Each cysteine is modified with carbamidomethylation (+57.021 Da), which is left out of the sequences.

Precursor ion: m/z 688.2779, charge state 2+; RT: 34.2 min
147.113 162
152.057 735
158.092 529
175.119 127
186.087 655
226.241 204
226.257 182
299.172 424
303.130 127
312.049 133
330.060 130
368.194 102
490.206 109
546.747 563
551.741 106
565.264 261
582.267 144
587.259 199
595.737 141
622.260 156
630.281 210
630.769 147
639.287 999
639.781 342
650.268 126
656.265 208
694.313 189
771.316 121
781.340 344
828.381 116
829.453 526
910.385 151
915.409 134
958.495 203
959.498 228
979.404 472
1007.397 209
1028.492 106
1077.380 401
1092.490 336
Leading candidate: NALS[Phospho]ESEGDM[Oxidation]VK (99%)
Molecular formula: C51H87N14O26PS; Theoretical neutral mass: 1374.5374 Da; Matched intensity: 56%; Bonds covered: 7 of 11; Order not shown by the fragments: N1-A2, G8-V11
Fragment assignments: y1 147.113 | a2 158.092 | b2 186.087 | b3 299.172 | b4-H3PO4 368.194 | y9-H3PO4^2+ 490.206 | y10-H3PO4^2+ 546.747 | y5 565.264 | y11-H3PO4^2+ 582.267 | y10^2+ 595.737 | prec-H3PO4^2+ 639.287 | y6 694.313 | y7 781.340 | y8 910.385 | y9-H3PO4 979.404 | y9 1077.380 | y10-H3PO4 1092.490

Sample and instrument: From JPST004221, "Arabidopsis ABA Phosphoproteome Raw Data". The sample material stems from Arabidopsis thaliana. Sample details: strain: Col-0; genotype: wild type; material: shoot; treatment: abscisic acid (ABA); dose: 50 µM; time: 90 min; extract: phosphopeptide enrichment (HAMMOC). Enzyme used for proteolysis: trypsin. Spectra were acquired by HCD fragmentation; the instrument was Q Exactive.